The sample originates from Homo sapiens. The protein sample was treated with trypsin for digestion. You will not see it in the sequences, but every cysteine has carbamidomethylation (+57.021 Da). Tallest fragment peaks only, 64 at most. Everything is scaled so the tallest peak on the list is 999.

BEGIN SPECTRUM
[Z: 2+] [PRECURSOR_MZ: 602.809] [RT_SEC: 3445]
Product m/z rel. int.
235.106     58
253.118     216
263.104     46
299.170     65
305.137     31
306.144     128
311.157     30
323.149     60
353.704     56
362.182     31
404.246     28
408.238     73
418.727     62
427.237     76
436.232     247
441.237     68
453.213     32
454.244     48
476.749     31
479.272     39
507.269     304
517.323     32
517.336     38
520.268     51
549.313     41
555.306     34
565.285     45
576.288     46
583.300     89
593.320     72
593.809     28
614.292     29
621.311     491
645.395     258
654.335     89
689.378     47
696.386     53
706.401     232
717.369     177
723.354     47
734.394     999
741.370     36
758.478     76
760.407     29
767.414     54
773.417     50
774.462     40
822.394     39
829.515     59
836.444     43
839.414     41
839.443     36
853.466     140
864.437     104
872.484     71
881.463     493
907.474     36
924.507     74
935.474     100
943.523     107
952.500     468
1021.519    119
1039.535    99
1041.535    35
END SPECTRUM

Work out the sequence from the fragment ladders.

The precursor at m/z 602.809, charge 2+, has a neutral mass of 1203.603 Da.

Take a proton (1.007) as the start and read the b series from the N-terminus:
b? 299.170: +298.163 = an unresolved gap
b? 436.232: +137.062 = H
b? 507.269: +71.037 = A
b? 621.311: +114.042 = N
b? 734.394: +113.083 = L/I
b? 881.463: +147.069 = F
b? 952.500: +71.037 = A
b? 1039.535: +87.035 = S
From the last b ion to the whole peptide (MH+, less water): 147.07 = F

These singly charged ions give only part of the sequence: <298.163>HANLFASF. L = Leu or Ile.

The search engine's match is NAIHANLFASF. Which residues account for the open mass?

NAI weighs 298.164, for the gap of 298.163.
Its calculated mass is 1203.604 Da, and the precursor gives 1203.603.

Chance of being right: 99%
Fragment matches: 235.106 is y2-H2O, 253.118 is y2, 299.170 is b3, 306.144 is y3-H2O, 311.157 is b6++, 323.149 is int HAN, 408.238 is a4, 436.232 is b4, 441.237 is b8++, 453.213 is y4-H2O, 476.749 is b9++, 479.272 is a5, 507.269 is b5, 520.268 is b10++, 593.809 is precursor-H2O++, 621.311 is b6, 706.401 is a7, 717.369 is b7-NH3, 734.394 is b7, 853.466 is a8, 864.437 is b8-NH3, 881.463 is b8, 924.507 is a9, 935.474 is b9-NH3, 952.500 is b9, 1021.519 is b10-H2O, 1039.535 is b10